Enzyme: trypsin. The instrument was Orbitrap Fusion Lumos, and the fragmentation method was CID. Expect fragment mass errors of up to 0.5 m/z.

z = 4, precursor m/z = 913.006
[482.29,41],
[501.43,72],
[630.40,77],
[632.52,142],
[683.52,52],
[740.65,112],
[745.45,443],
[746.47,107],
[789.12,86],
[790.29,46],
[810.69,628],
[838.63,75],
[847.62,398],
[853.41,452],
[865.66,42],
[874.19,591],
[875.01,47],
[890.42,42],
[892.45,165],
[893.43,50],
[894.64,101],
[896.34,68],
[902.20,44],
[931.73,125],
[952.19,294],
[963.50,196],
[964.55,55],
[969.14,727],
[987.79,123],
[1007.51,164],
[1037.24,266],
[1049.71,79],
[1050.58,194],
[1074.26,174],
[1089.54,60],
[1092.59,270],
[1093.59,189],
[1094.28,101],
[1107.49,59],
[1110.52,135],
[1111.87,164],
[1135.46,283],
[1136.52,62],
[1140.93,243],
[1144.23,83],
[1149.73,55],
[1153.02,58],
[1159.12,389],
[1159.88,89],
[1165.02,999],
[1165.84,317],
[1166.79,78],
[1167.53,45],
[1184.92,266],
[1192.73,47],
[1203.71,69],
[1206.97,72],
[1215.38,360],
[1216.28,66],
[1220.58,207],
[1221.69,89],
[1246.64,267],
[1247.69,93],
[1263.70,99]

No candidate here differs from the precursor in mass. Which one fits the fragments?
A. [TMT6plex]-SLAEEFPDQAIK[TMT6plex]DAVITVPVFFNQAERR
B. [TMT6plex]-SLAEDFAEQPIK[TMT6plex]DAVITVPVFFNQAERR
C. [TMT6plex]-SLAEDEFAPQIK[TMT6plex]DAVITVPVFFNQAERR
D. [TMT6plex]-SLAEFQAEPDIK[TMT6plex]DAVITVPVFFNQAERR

Answer: B, [TMT6plex]-SLAEDFAEQPIK[TMT6plex]DAVITVPVFFNQAERR.

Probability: 0.99
Fragment matches:
y23+++: 969.14
y19+++: 810.69
y15++: 874.19
y20+++: 853.41
b5: 745.45
b27+++: 1159.12
y19++: 1215.38
b13++: 952.19
b8: 1092.59
y10-NH3: 1246.64
b15++: 1037.24
b9: 1220.58
b7: 963.50
y25+++ or y8-NH3: 1050.58
y26+++: 1074.26
b6: 892.45
y27+++: 1111.87
y24+++: 1007.51
y10++: 632.52
y17++: 1110.52
y16++: 931.73
b14++: 987.79
y17+++: 740.65
b5 iso1: 746.47
b12++: 894.64
y10: 1263.70
y10-NH3 iso1: 1247.69
b9 iso1: 1221.69
y13++: 789.12
b17++: 1144.23
b4: 630.40
y14++: 838.63
b3: 501.43
b7 iso1: 964.55
b6 iso1: 893.43